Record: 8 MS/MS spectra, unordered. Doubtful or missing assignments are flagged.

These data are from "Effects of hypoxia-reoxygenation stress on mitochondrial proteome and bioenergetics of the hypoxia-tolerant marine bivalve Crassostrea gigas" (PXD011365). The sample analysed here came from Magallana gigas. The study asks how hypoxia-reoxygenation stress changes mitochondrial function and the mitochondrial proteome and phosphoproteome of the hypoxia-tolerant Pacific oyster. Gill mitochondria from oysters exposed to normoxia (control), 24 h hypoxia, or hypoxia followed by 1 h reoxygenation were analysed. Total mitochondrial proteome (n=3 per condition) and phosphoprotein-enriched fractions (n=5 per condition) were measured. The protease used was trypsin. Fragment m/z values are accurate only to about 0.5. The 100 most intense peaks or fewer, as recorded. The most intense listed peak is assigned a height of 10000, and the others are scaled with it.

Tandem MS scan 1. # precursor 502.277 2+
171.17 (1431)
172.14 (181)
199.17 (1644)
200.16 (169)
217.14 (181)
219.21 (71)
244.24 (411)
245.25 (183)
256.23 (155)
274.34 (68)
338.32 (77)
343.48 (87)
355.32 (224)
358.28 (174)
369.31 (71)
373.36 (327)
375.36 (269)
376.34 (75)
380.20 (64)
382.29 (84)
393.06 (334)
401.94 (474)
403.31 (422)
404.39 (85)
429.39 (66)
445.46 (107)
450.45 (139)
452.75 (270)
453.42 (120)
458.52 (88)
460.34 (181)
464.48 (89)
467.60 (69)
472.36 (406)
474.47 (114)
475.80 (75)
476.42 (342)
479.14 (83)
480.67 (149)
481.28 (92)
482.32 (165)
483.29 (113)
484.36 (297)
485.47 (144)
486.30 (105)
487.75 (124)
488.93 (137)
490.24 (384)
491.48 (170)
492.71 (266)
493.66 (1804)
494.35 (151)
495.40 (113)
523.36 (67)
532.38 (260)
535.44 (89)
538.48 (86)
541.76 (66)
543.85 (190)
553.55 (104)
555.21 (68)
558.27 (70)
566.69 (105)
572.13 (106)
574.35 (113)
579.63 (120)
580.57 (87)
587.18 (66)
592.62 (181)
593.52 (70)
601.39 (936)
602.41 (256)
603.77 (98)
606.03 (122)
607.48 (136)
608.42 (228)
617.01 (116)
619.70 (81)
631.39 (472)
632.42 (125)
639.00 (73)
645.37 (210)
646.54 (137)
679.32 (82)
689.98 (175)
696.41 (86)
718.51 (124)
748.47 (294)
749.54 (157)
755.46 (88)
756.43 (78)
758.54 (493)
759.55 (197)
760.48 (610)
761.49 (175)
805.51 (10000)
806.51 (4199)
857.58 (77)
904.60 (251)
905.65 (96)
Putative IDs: {"VVGFEVEPK": "secure, 99%"}
Ions assigned: 171.17 (a2+), 199.17 (b2+), 244.24 (y2+), 355.32 (y3-H2O+), 373.36 (y3+), 403.31 (b4+), 404.39 (b4+ M+1), 452.75 (y8++), 472.36 (y4+), 493.66 (precursor-H2O++), 532.38 (b5+), 601.39 (y5+), 602.41 (y5+ M+1), 631.39 (b6+), 632.42 (b6+ M+1), 748.47 (y6+), 749.54 (y6+ M+1), 760.48 (b7+), 761.49 (b7+ M+1), 805.51 (y7+), 806.51 (y7+ M+1), 904.60 (y8+), 905.65 (y8+ M+1)

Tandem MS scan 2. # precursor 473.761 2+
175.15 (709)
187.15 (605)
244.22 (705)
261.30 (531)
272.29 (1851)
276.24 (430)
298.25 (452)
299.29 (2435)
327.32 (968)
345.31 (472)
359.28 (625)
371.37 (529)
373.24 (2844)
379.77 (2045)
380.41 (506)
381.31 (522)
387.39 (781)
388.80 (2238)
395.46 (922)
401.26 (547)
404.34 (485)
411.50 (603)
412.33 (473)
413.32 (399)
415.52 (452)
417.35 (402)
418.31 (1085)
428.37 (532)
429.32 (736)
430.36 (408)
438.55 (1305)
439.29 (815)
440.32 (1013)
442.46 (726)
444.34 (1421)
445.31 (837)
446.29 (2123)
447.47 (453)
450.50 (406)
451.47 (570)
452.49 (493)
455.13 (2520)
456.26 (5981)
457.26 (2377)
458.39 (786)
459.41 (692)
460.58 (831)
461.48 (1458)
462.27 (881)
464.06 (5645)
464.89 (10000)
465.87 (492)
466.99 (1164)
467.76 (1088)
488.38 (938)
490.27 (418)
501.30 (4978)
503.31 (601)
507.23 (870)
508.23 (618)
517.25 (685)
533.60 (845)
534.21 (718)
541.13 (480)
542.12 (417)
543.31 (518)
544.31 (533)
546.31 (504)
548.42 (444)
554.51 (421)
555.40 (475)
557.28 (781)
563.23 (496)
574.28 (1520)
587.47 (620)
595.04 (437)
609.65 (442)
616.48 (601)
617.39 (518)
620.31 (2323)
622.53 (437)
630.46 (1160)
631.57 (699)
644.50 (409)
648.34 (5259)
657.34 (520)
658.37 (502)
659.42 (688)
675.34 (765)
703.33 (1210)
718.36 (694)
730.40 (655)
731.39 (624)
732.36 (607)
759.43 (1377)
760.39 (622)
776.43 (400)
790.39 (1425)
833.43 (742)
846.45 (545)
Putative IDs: {"LGQFGATPR": "probable, 90%"}
Ions assigned: 175.15 (y1+), 272.29 (y2+), 299.29 (b3+), 373.24 (y3+), 388.80 (y7++), 418.31 (a4+), 429.32 (b4-NH3+), 444.34 (y4+), 446.29 (b4+), 447.47 (b4+ M+1), 464.89 (precursor-H2O++), 501.30 (y5+), 503.31 (b5+), 557.28 (b6-NH3+), 574.28 (b6+), 648.34 (y6+), 657.34 (b7-H2O+), 675.34 (b7+), 759.43 (y7-NH3+), 760.39 (y7-NH3+ M+1), 776.43 (y7+), 833.43 (y8+)

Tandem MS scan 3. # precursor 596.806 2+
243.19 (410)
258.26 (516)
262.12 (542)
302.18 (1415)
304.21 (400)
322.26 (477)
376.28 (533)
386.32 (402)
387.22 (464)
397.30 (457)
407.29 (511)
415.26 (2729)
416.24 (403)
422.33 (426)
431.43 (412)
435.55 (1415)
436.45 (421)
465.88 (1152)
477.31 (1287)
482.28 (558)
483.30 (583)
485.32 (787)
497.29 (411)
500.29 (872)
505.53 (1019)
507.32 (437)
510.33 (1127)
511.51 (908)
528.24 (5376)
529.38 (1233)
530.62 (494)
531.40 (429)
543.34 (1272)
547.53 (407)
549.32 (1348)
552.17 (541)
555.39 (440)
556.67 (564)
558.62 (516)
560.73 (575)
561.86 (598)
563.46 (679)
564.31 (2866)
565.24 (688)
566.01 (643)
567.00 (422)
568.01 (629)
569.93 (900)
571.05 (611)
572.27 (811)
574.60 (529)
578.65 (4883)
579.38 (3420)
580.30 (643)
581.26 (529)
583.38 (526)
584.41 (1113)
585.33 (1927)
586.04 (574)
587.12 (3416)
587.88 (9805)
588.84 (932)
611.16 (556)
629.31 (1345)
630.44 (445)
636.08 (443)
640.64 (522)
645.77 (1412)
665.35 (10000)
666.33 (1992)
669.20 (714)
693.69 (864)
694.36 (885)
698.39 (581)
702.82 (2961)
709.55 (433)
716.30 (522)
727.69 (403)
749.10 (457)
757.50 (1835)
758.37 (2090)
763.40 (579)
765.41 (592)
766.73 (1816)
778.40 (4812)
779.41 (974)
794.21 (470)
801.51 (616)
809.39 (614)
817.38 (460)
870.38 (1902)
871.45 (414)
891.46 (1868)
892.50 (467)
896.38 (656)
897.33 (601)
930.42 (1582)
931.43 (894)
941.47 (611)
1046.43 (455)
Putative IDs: {"DGELITSTTQK": "secure, 99%"}
Ions assigned: 302.18 (b3+), 376.28 (y3+), 387.22 (a4+), 415.26 (b4+), 416.24 (b4+ M+1), 477.31 (y4+), 500.29 (a5+), 510.33 (b5-H2O+), 528.24 (b5+), 529.38 (b5+ M+1), 564.31 (y5+), 565.24 (y5+ M+1), 587.88 (precursor-H2O++), 629.31 (b6+), 630.44 (b6+ M+1), 665.35 (y6+), 666.33 (y6+ M+1), 698.39 (b7-H2O+), 716.30 (b7+), 778.40 (y7+), 779.41 (y7+ M+1), 817.38 (b8+), 891.46 (y8+), 892.50 (y8+ M+1), 1046.43 (b10+)

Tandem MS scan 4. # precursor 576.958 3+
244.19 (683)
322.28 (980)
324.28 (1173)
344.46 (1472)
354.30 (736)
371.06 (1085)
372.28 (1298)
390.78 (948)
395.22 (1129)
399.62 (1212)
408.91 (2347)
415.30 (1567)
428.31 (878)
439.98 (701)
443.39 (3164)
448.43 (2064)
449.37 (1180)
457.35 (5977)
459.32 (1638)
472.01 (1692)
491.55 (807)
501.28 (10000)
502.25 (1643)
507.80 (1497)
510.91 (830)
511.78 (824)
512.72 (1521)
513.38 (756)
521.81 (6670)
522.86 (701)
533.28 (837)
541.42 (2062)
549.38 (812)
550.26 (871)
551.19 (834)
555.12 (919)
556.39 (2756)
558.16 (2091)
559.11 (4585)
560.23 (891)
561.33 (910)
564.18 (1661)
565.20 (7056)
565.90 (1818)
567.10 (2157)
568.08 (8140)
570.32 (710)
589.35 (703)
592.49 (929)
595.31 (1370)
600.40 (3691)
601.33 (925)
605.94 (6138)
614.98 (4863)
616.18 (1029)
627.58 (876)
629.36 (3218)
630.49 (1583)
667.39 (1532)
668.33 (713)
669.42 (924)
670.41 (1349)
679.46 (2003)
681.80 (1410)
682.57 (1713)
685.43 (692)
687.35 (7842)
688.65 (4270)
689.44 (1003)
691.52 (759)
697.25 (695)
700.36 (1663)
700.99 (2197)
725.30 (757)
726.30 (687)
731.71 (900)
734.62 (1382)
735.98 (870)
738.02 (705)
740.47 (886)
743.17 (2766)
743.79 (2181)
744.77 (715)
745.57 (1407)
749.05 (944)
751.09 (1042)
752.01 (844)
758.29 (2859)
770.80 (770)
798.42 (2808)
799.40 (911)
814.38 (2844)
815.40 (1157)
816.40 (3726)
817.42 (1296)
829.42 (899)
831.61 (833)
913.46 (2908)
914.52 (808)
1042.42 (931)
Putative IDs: {"TLHWEFVESVEQPK": "secure, 99%"}
Ions assigned: 244.19 (y2+), 354.30 (y3-H2O+), 372.28 (y3+), 408.91 (y7++), 457.35 (b7++), 501.28 (y4+), 502.25 (y4+ M+1), 521.81 (b8++), 565.20 (b9++), 600.40 (y5+), 601.33 (y5+ M+1), 605.94 (b10-H2O++), 614.98 (b10++), 667.39 (b5+), 668.33 (b5+ M+1), 679.46 (b11++), 687.35 (y6+), 814.38 (b6+ or y13++), 816.40 (y7+), 817.42 (y7+ M+1), 913.46 (b7+), 914.52 (b7+ M+1), 1042.42 (b8+)

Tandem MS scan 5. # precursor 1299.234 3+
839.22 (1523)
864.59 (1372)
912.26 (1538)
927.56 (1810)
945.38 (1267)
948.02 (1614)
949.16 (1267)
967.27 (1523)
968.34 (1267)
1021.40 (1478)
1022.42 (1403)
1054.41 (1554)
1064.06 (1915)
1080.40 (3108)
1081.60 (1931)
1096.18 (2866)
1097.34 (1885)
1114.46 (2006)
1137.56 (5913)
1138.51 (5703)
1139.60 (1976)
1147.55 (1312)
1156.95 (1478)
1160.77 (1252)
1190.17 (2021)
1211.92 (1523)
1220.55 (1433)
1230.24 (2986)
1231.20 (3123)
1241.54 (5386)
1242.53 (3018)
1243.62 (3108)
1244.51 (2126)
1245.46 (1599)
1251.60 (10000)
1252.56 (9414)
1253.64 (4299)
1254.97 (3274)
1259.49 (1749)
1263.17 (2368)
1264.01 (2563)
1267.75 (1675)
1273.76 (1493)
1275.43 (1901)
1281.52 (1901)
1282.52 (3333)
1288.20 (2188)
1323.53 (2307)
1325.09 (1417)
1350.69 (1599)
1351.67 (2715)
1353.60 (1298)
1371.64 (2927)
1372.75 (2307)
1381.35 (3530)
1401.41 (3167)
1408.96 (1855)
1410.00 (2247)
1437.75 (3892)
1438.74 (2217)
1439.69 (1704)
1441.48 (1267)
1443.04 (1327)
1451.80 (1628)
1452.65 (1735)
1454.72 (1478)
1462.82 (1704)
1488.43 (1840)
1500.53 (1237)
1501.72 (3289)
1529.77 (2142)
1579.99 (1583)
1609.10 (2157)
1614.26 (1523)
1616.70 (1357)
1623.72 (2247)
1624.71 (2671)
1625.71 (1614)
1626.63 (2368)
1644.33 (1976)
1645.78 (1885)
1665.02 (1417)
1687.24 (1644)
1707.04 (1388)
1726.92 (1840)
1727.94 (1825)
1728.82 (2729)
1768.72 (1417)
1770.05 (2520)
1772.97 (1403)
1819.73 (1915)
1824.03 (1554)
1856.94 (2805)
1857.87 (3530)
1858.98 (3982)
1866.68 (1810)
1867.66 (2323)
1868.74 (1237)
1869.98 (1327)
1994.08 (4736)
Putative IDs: {"HNPTEEMQEFQENLEGETEGESVNGPNEMTFTLK": "secure, 99%"}
Ions assigned: 839.22 (b7+), 864.59 (b14++), 927.56 (y17++), 967.27 (b8+), 1080.40 (y9+), 1137.56 (y10+), 1230.24 (b21++), 1243.62 (b10+), 1244.51 (b10+ M+1), 1251.60 (y11+), 1252.56 (y11+ M+1), 1263.17 (y23++), 1273.76 (b22++), 1350.69 (y12+), 1353.60 (b11-H2O+), 1371.64 (b11+), 1372.75 (b11+ M+1), 1437.75 (y13+), 1438.74 (y13+ M+1), 1500.53 (b12+), 1623.72 (y15+), 1624.71 (y15+ M+1), 1644.33 (b29++), 1856.94 (b15+), 1857.87 (b15+ M+1)

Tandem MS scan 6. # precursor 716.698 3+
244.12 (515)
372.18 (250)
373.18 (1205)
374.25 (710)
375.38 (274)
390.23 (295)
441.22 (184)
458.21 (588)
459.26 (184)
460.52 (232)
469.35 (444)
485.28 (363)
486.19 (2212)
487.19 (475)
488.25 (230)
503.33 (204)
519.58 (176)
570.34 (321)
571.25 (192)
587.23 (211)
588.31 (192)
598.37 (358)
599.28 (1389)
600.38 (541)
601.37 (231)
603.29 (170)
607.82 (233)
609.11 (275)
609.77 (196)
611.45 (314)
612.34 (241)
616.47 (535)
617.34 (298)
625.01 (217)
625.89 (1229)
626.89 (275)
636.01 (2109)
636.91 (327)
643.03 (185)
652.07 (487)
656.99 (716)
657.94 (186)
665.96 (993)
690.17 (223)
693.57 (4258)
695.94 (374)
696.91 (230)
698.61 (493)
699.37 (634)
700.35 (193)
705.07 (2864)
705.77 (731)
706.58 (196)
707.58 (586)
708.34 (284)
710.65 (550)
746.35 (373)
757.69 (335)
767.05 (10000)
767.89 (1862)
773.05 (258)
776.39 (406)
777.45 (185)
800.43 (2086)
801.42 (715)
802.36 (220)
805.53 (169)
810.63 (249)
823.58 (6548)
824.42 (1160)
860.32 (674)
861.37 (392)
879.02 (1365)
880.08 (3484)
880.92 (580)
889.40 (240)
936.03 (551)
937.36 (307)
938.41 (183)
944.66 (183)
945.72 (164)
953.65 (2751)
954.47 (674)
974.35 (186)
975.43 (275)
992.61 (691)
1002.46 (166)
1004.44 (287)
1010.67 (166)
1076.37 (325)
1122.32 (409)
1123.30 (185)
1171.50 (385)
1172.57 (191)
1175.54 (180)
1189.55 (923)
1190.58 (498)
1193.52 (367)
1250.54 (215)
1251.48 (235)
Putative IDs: {"QNFLLFDMTTHPLTDGGIK": "secure, 99%"}
Ions assigned: 372.18 (b3-H2O+), 373.18 (b3-NH3+), 390.23 (b3+), 469.35 (y9++), 485.28 (b4-H2O+), 486.19 (b4-NH3+), 487.19 (b4-NH3+ M+1), 503.33 (b4+), 570.34 (y11++), 598.37 (b5-H2O+), 599.28 (b5-NH3+), 600.38 (b5-NH3+ M+1), 616.47 (b5+), 636.01 (y12++), 665.96 (b11-H2O++), 693.57 (y13++), 746.35 (b6-NH3+), 767.05 (y14++), 800.43 (y8+), 801.42 (y8+ M+1), 823.58 (y15++), 879.02 (b15-H2O++), 880.08 (y16++), 953.65 (y17++)

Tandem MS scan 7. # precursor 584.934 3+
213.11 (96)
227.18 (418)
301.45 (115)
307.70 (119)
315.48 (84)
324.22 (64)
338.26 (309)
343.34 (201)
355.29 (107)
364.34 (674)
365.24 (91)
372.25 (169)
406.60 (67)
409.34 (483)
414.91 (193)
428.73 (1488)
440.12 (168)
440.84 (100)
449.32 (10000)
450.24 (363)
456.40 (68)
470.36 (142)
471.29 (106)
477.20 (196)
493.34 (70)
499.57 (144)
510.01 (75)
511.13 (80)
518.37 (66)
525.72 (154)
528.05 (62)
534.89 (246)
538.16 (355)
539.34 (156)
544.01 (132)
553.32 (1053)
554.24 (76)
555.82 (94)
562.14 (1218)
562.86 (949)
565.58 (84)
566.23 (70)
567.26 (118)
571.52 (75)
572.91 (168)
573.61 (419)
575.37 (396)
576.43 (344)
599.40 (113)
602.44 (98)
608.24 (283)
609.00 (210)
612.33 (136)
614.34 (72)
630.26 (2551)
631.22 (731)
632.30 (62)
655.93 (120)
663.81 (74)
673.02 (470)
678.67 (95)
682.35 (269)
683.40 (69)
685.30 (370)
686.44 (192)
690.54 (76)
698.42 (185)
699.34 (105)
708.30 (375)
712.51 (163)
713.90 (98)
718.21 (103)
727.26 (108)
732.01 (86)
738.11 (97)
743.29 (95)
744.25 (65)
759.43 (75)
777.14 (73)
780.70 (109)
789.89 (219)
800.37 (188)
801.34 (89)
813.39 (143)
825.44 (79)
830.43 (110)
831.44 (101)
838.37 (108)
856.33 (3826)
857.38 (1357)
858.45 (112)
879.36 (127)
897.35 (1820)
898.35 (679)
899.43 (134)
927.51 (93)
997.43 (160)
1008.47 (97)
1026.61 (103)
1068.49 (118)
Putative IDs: {"QSFDHLKDPFDM(+15.99)EK": "uncertain, 50%", "QSFDHLKPDFDM(+15.99)EK": "outside chance, 15%", "something unlisted": "outside chance, 35%"}
Ions assigned (top candidate): 343.34 (y5++), 428.73 (b7++), 449.32 (y7++), 534.89 (b9++), 538.16 (y4+), 539.34 (y4+ M+1), 608.24 (b10++), 630.26 (y10-NH3++), 685.30 (y5+), 686.44 (y5+ M+1), 856.33 (b7+), 857.38 (b7+ M+1), 897.35 (y7+), 898.35 (y7+ M+1)

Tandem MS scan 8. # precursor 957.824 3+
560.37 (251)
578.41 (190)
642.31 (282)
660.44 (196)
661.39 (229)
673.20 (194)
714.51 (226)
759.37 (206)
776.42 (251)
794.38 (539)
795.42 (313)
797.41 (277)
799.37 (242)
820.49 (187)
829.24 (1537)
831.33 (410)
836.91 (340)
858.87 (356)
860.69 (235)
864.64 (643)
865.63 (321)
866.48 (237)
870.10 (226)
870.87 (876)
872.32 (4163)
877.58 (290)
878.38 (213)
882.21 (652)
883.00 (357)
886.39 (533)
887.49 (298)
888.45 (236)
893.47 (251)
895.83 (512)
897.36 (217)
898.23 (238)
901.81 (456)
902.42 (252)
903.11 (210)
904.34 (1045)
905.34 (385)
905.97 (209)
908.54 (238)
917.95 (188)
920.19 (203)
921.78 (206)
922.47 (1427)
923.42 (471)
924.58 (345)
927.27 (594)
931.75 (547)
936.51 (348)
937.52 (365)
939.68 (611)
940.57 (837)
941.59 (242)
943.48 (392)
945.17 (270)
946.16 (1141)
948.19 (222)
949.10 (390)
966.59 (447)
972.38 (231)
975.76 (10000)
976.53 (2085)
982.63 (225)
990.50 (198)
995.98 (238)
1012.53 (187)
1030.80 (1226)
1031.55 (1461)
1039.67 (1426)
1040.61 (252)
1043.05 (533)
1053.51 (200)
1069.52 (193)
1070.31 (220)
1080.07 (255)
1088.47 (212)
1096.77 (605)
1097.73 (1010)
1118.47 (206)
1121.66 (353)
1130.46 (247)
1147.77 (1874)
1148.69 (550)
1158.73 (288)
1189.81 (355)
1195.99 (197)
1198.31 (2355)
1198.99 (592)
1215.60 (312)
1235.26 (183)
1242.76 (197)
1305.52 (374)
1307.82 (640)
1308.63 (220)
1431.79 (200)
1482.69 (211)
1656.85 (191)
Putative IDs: {"YVTLTTDQPPVPLYETPHTLTDEIK": "probable, 90%"}
Ions assigned: 661.39 (b6-H2O+), 776.42 (b7-H2O+), 794.38 (b7+), 795.42 (b7+ M+1), 829.24 (y14++), 870.87 (y23+++), 904.34 (b8-H2O+), 922.47 (b8+), 923.42 (b8+ M+1), 975.76 (y17++), 1030.80 (y18-H2O++), 1039.67 (y18++), 1053.51 (y9+), 1147.77 (y20++), 1198.31 (y21++), 1215.60 (b11+), 1656.85 (y14+)